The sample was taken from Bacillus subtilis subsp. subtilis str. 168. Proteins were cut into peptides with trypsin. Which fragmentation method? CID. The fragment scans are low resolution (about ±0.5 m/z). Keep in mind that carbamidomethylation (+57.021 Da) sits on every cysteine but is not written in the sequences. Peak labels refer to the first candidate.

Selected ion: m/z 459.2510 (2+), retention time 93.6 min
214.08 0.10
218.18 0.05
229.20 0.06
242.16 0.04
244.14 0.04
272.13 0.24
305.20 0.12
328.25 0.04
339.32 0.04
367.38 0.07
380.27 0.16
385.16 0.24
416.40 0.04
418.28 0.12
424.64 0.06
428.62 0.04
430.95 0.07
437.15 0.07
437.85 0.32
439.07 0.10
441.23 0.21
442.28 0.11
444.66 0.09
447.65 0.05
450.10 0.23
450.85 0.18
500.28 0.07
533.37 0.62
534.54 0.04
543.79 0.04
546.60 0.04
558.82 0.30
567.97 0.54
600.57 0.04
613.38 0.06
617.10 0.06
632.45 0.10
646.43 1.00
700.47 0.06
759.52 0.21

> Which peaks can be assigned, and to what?
218.18,y(2)+
305.20,y(3)+
418.28,y(4)+
533.37,y(5)+
646.43,y(6)+
759.52,y(7)+
380.27,y(7)++
272.13,b(2)+
385.16,b(3)+
500.28,b(4)+
613.38,b(5)+
700.47,b(6)+
367.38,b(3)-H2O+
244.14,a(2)+
450.10,prec-H2O++
534.54,y(5)+ iso1

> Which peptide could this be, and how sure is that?
(carb)-DIIDISAK (confidence 0.85)

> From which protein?
Anti-sigma-B factor antagonist (rsbV, P17903), residues 96 to 103.

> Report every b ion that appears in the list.
b2, b3, b4, b5 and b6.

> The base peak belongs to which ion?
Assignment for m/z 646.43: y(6)+, i.e. the last 6 residues (IDISAK), charge 1+.